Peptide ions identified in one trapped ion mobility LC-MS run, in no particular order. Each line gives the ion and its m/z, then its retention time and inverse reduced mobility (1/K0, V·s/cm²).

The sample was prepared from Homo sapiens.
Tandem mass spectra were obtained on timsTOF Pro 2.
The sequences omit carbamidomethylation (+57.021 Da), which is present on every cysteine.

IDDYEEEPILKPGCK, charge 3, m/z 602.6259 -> 1/K0 0.918, RT 54.2 min
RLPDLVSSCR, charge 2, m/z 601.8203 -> 1/K0 0.938, RT 44.7 min
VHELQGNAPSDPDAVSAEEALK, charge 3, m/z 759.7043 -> 1/K0 0.974, RT 56.0 min
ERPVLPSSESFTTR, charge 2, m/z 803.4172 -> 1/K0 1.075, RT 51.6 min
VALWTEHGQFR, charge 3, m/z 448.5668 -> 1/K0 0.804, RT 54.2 min
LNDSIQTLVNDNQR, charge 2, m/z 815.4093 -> 1/K0 1.086, RT 66.8 min
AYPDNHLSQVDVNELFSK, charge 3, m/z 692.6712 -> 1/K0 0.911, RT 72.7 min
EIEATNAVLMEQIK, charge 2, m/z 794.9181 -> 1/K0 1.080, RT 69.2 min
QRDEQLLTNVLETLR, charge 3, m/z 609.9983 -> 1/K0 0.885, RT 84.0 min
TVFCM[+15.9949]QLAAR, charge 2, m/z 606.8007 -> 1/K0 0.938, RT 49.7 min
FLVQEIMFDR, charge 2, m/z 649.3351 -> 1/K0 0.977, RT 84.5 min
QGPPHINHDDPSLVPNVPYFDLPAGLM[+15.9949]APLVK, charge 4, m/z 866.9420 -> 1/K0 1.017, RT 93.8 min
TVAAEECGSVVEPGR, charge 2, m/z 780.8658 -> 1/K0 1.038, RT 41.8 min
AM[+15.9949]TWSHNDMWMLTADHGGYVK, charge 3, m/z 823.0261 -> 1/K0 1.073, RT 67.2 min
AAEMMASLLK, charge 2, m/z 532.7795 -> 1/K0 0.902, RT 65.2 min
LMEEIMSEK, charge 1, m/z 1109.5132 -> 1/K0 1.422, RT 55.6 min
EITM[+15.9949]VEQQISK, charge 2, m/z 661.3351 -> 1/K0 0.981, RT 45.0 min
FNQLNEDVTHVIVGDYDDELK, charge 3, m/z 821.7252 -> 1/K0 0.979, RT 80.6 min
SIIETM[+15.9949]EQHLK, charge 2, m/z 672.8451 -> 1/K0 1.002, RT 39.7 min
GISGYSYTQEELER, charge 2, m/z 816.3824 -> 1/K0 1.079, RT 56.1 min
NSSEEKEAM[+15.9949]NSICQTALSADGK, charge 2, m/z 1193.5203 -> 1/K0 1.307, RT 48.9 min
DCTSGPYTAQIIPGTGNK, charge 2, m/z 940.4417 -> 1/K0 1.131, RT 61.9 min
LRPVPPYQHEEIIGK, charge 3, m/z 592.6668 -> 1/K0 0.942, RT 47.7 min
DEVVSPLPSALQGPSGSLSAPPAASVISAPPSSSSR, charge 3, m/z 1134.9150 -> 1/K0 1.092, RT 89.7 min
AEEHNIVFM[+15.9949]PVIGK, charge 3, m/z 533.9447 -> 1/K0 0.862, RT 59.4 min
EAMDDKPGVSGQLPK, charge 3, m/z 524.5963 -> 1/K0 0.873, RT 41.5 min
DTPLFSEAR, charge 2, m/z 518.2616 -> 1/K0 0.891, RT 54.5 min
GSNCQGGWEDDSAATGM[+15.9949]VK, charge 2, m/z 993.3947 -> 1/K0 1.145, RT 43.2 min
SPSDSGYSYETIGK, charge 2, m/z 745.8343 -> 1/K0 1.022, RT 46.3 min
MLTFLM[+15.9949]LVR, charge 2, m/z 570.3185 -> 1/K0 0.905, RT 88.9 min
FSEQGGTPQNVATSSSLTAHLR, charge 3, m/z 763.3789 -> 1/K0 1.052, RT 56.9 min
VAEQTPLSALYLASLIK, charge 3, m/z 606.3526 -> 1/K0 0.905, RT 100.6 min
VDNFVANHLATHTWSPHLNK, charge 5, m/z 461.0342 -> 1/K0 0.806, RT 58.5 min
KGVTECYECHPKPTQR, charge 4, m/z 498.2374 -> 1/K0 0.806, RT 14.2 min
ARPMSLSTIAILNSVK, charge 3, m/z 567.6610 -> 1/K0 0.916, RT 75.9 min
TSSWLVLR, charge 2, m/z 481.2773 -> 1/K0 0.835, RT 65.9 min
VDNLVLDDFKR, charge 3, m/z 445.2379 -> 1/K0 0.792, RT 60.9 min
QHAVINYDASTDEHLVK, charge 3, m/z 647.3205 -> 1/K0 0.954, RT 47.0 min
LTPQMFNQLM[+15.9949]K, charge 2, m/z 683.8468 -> 1/K0 1.010, RT 62.3 min
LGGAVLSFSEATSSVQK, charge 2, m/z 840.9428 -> 1/K0 1.130, RT 68.8 min
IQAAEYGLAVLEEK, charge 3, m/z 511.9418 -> 1/K0 0.849, RT 76.0 min
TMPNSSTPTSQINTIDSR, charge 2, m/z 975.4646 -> 1/K0 1.163, RT 52.9 min
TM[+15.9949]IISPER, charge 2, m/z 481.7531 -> 1/K0 0.840, RT 37.4 min
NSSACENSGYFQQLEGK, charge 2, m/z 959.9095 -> 1/K0 1.135, RT 57.0 min
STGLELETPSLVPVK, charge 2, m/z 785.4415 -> 1/K0 1.062, RT 78.5 min
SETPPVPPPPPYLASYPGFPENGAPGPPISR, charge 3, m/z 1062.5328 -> 1/K0 1.060, RT 89.7 min
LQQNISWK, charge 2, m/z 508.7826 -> 1/K0 0.882, RT 44.4 min
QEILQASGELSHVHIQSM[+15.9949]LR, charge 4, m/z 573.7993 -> 1/K0 0.901, RT 63.3 min
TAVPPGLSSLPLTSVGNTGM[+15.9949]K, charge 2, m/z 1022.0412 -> 1/K0 1.186, RT 78.7 min
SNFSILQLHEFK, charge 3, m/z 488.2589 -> 1/K0 0.820, RT 70.9 min
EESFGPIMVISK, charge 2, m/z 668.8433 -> 1/K0 0.983, RT 75.6 min
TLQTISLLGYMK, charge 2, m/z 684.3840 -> 1/K0 0.999, RT 83.2 min
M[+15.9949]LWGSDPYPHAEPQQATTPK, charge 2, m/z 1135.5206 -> 1/K0 1.243, RT 56.3 min
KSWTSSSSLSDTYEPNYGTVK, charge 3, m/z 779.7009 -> 1/K0 0.982, RT 56.8 min